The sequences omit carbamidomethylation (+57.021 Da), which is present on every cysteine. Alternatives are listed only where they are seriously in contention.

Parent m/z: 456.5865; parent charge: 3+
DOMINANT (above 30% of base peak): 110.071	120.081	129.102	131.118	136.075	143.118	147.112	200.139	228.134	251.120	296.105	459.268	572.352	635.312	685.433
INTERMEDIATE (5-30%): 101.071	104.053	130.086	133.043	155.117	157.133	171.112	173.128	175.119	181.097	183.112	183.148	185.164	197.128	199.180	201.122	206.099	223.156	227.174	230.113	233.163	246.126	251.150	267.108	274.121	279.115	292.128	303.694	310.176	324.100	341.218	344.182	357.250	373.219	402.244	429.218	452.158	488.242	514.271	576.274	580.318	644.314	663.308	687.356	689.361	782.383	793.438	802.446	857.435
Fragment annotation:
y1 +K	147.112
y6	644.314
y9 +GGV	857.435
y9^2	429.218
y11^2 +GL	514.271
b3 +GGI	228.134
b4 +L	341.218
y1-18	129.102
y1-17	130.086
y6-64	580.318
a3	200.139
immonium M	104.053
immonium H	110.071
Call: GGILGLGGVGHM(ox)GVK
ID confidence: 0.90
Alternative assignments: n/a
Modifications: oxidation on M12; Molecular formula: C59H102N18O17S; Precursor error: -1.0 ppm; Share of listed intensity explained: 28%; Neutral mass: 1366.738 Da

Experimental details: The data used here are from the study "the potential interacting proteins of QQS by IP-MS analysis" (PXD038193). Source organism: Arabidopsis thaliana. Proteolytic enzyme: trypsin. For these measurements the instrument was LTQ and fragmentation was done by HCD.